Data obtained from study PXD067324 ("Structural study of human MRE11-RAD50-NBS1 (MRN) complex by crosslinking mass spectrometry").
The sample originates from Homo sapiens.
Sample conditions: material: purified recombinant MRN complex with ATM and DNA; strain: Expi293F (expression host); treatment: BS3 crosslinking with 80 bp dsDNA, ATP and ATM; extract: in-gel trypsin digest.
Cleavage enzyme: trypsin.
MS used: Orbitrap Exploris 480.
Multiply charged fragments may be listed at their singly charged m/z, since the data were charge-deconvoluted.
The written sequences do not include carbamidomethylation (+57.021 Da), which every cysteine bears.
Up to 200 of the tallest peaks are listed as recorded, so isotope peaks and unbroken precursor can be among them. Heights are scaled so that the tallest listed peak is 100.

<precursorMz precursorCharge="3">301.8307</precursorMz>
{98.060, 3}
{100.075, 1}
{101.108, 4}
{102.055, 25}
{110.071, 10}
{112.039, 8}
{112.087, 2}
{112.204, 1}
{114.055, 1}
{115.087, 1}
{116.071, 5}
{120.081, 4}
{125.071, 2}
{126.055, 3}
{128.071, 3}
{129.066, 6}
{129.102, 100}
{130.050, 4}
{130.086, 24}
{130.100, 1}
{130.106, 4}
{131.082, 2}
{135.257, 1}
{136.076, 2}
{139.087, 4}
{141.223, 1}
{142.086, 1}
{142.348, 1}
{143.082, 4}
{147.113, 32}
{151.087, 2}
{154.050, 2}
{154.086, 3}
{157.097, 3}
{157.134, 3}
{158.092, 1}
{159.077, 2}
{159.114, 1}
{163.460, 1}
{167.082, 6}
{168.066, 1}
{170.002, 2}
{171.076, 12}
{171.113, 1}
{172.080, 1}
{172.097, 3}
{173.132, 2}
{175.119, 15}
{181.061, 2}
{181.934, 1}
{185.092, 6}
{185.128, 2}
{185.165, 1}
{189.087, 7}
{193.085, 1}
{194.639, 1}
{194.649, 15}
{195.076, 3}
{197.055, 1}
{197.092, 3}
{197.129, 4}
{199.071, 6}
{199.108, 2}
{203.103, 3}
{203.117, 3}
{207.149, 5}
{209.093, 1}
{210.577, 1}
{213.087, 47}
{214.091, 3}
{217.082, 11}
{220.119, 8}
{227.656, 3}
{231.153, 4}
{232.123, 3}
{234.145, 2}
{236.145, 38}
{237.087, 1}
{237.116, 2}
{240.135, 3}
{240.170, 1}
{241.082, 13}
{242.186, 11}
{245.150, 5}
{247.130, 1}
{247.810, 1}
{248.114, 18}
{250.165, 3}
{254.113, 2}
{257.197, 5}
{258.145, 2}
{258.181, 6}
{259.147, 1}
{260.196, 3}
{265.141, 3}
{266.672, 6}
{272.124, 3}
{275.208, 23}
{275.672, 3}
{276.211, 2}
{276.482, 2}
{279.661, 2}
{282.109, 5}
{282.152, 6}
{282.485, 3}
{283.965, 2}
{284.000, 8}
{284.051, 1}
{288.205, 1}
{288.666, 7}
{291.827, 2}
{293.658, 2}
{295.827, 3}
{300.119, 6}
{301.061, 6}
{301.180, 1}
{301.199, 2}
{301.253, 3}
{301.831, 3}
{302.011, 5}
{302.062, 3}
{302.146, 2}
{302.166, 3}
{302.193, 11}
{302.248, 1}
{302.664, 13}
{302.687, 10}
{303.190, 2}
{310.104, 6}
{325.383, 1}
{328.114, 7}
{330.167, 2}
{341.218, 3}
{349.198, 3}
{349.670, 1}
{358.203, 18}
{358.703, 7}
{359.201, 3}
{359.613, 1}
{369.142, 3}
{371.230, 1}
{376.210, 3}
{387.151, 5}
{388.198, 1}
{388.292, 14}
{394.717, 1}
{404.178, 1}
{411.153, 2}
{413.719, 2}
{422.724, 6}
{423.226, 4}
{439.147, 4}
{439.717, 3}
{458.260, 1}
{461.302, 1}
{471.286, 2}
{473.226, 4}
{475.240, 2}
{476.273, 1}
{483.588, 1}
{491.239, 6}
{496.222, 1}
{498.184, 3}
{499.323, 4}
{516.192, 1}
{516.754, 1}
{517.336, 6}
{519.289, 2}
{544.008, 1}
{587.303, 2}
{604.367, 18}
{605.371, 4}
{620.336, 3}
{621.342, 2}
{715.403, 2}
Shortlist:
* STE(-h2o)SELKK: 0.85
Modifications: dehydration on E3; Elemental formula: C38H66N10O15; Error: -0.7 ppm; Bond coverage: 6 of 7; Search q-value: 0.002; From protein: DNA repair protein RAD50 (RAD50, Q92878); Order taken from the database: S1-T2
Identified fragments: {"101.108": "imm K", "102.055": "imm E", "129.102": "y(1)-H2O+", "130.086": "y(1)-NH3+", "147.113": "y(1)+", "171.076": "b(2)-H2O+", "172.080": "b(2)-H2O+ isotope", "189.087": "b(2)+", "194.649": "y(3)++", "250.165": "y(4)-H2O++", "257.197": "y(2)-H2O+", "258.181": "y(2)-NH3+", "272.124": "a(3)+", "275.208": "y(2)+", "276.211": "y(2)+ isotope", "282.109": "b(3)-H2O+", "295.827": "p-H2O+++", "300.119": "b(3)+", "301.831": "p+++", "310.104": "internal E(-h2o)SE-H2O", "328.114": "internal E(-h2o)SE", "330.167": "internal SEL", "349.198": "y(6)-H2O++", "358.203": "y(6)++", "358.703": "y(6)++ isotope", "359.201": "y(6)++ 2nd isotope", "369.142": "b(4)-H2O+", "371.230": "internal ELK", "387.151": "b(4)+", "388.292": "y(3)+", "458.260": "internal SELK", "498.184": "b(5)-H2O+", "499.323": "y(4)-H2O+", "516.192": "b(5)+", "517.336": "y(4)+", "604.367": "y(5)+", "605.371": "y(5)+ isotope", "715.403": "y(6)+"}